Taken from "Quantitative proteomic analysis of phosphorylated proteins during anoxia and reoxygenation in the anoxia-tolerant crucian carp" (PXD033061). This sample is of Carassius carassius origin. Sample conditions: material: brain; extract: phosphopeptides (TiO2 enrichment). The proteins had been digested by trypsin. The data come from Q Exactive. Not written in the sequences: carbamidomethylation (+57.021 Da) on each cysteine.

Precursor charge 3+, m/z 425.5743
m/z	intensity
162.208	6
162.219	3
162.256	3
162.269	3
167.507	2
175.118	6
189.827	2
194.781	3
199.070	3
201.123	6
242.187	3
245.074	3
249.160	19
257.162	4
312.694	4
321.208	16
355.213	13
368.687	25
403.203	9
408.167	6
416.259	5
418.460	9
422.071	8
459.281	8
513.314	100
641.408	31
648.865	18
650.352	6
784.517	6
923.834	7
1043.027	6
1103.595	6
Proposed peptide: EDLYLKPIQR
Reliability: 0.60
Could also be: EDLYIKPIQR, probability 0.40
Leucine and isoleucine cannot be told apart here.
Peaks accounted for for the first candidate: 175.118 y1+ | 416.259 y3+ | 513.314 y4+ | 257.162 y4++ | 641.408 y5+ | 321.208 y5++ | 459.281 y7++ | 245.074 b2+ | 312.694 y5-NH3++ | 242.187 internal-LK